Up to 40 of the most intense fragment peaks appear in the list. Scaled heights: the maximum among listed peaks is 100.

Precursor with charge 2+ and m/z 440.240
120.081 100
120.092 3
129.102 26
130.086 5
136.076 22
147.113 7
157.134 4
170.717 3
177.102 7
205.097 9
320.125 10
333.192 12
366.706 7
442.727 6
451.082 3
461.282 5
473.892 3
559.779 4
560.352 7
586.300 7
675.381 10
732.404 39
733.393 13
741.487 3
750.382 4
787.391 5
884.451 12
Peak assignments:
120.081 → imm(F)
129.102 → y1-H2O
130.086 → y1-NH3
147.113 → y1
177.102 → a2
205.097 → b2
320.125 → b3
333.192 → y2
366.706 → y6++
461.282 → y3
560.352 → y4
675.381 → y5
732.404 → y6
What it could be:
1. FGDVKWK	0.99
Bond coverage: 6 of 6
Protein match: Rubrerythrin family protein (CPZ25_016520, A0A4P9CB56)
Neutral mass: 878.465 Da
Residues the ladder does not order: none

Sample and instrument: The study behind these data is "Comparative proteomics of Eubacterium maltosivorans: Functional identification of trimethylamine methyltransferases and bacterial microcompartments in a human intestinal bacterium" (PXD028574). Source species: Eubacterium maltosivorans. The enzyme used for digestion was trypsin. The instrument in this experiment was Orbitrap Exploris 480; ions were fragmented by HCD.